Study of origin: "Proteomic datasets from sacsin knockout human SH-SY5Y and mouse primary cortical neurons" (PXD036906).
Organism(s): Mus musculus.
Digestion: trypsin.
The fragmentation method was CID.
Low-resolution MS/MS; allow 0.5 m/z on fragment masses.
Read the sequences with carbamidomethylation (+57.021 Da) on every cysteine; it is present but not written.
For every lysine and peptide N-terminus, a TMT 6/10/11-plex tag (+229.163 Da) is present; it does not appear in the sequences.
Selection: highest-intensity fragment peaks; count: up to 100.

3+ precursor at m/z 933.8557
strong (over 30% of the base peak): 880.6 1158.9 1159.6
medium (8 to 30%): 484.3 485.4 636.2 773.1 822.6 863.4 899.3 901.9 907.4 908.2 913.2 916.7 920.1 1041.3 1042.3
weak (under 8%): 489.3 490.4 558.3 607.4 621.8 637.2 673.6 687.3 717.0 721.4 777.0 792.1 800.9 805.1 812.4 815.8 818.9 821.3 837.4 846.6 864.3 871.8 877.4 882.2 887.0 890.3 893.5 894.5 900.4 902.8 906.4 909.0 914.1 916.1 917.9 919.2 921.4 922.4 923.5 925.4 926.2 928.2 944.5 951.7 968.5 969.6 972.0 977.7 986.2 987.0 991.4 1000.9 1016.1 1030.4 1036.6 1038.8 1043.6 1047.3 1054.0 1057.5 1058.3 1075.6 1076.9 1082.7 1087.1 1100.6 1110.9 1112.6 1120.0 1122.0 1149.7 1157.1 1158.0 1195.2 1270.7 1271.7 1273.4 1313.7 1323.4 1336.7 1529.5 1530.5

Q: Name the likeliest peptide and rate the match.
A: TINEILKPYIDPEESDPVIR [almost certain]

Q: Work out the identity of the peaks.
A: y4 at 484.3; y4 isotope at 485.4; b3 at 558.3; b7++ at 636.2; b4 at 687.3; b10++ at 822.6; b6 at 913.2; b6 isotope at 914.1; y9 at 1041.3; b16++ at 1158.9; b7 at 1270.7; b7 isotope at 1271.7